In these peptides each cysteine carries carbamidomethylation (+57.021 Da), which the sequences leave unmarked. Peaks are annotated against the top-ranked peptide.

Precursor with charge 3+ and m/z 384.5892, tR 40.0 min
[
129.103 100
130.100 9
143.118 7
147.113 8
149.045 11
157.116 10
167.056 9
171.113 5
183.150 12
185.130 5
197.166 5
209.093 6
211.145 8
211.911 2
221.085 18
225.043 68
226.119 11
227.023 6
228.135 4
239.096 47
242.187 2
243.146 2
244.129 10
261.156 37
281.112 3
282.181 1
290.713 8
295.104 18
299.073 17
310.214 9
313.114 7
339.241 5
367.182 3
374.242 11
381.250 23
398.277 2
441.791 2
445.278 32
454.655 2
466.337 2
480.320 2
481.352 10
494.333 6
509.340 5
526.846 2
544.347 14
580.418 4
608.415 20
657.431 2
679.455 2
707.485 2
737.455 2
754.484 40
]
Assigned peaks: {"129.103": "a2+", "754.484": "y7+", "261.156": "y2+", "445.278": "y4+", "381.250": "b4-NH3+", "608.415": "b6+", "544.347": "y5+", "183.150": "PI-CO internal", "374.242": "y3+", "244.129": "y2-NH3+", "310.214": "PIV internal", "147.113": "y1+", "211.145": "PI internal", "143.118": "GL-CO internal", "494.333": "PIVAI internal", "339.241": "LKP internal", "185.130": "AI internal", "171.113": "GL internal", "580.418": "a6+", "228.135": "IN internal", "441.791": "y8++", "657.431": "y6+", "243.146": "y2-H2O+", "526.846": "y10++", "242.187": "a3+", "737.455": "y7-NH3+", "398.277": "b4+", "707.485": "b7+"}
Peptide: VGLKPIVAINK 99%
Modified residues: none; Chemical formula: C54H98N14O13; Monoisotopic mass: 1150.7438 Da; Precursor error: +1.7 ppm; Share of listed intensity explained: 57%; Cleavages seen: 9 of 10; From protein: Large ribosomal subunit assembly factor BipA (bipA, Q578Z6); Location: 117-127; Order taken from the database: G2-L3

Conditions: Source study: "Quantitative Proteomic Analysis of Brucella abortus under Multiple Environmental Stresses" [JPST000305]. The sample analysed here came from Brucella abortus. Cells were washed, sonicated in lysis buffer, then proteins were reduced, alkylated and trypsin-digested in solution. Nano-LC C18, 195 min gradient, Q Exactive HF, data-dependent top-15 HCD, label-free quantification with Proteome Discoverer/SEQUEST. Sample details: strain: 104-M; material: cells. Digestion protease: trypsin.